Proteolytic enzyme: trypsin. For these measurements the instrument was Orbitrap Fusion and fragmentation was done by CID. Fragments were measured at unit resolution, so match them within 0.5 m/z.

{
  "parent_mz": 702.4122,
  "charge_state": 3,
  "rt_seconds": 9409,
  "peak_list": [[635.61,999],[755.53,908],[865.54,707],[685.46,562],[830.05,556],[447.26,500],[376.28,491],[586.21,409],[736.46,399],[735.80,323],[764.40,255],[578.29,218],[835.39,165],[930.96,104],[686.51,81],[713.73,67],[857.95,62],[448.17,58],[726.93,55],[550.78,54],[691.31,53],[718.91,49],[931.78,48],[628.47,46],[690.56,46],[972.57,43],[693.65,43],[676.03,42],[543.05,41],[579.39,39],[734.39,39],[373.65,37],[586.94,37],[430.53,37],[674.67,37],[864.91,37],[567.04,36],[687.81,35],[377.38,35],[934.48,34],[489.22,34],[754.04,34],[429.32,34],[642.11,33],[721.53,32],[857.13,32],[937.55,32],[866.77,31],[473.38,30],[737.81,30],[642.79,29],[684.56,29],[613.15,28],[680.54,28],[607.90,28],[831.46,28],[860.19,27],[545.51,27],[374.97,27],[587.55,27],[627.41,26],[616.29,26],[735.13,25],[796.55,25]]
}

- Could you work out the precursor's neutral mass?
  2104.215 Da. Working: subtract the proton mass 1.00728 from the m/z, then multiply by 3.

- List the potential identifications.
  (+229.16)-AFSNPILQAVVTGMAK(+229.16)
Probability correct: 0.99

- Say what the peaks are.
  y4+ or b10++ 635.61
b13-H2O++ 755.53
b15++ 865.54
b11++ 685.46
y2+ 447.26
y1+ 376.28
b9++ 586.21
y5+ 736.46
b12++ 735.80
b13++ 764.40
y3+ 578.29
y6+ 835.39
b7+ 972.57
y3+ 13C 579.39
y1+ 13C 377.38
y7+ 934.48

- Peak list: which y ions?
  y1, y2, y3, y5, y6 and y7.

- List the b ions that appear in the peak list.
  b7, b9, b11, b12, b13 and b15.